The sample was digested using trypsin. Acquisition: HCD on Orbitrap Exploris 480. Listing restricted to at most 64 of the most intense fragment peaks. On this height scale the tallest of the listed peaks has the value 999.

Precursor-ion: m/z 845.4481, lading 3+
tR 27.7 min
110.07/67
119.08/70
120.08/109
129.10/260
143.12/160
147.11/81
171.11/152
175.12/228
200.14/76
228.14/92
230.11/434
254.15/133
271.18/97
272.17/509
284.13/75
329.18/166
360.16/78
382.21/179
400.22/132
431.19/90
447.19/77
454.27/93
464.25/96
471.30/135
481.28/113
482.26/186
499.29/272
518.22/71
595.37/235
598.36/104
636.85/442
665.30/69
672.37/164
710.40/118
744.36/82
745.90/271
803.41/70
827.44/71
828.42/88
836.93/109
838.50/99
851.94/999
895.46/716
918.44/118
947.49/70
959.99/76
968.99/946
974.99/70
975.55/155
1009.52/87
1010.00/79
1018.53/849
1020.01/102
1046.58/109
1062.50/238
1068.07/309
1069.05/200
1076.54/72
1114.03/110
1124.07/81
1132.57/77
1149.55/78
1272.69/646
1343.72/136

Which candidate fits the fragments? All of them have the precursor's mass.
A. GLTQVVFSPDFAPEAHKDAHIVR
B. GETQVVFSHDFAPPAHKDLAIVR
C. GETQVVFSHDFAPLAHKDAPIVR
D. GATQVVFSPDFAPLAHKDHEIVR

A
Matching the b and y ions to the spectrum gives 21 for A, 1 for B, 1 for C and 4 for D.

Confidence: 0.99
Fragment annotation: [(851.94, "y15++"), (968.99, "y17++"), (1018.53, "y18++"), (895.46, "y16++"), (1272.69, "y11"), (636.85, "y11++"), (230.11, "internal-TQ"), (1068.07, "y19++"), (499.29, "b5"), (745.90, "y13++"), (595.37, "y5"), (175.12, "y1"), (482.26, "b5-NH3"), (382.21, "b4-H2O"), (329.18, "internal-TQV"), (672.37, "y12++"), (143.12, "a2"), (975.55, "y8"), (171.11, "b2"), (1343.72, "y12"), (471.30, "a5"), (254.15, "b3-H2O"), (400.22, "b4"), (710.40, "y6"), (481.28, "b5-H2O"), (1046.58, "y9"), (120.08, "immonium F"), (598.36, "b6"), (838.50, "y7"), (228.14, "internal-QV"), (1009.52, "y18-H2O++"), (1010.00, "y18-NH3++"), (360.16, "internal-PDF"), (447.19, "internal-FSPD"), (959.99, "y17-H2O++"), (200.14, "internal-QV-CO"), (803.41, "y14++"), (110.07, "immonium H")]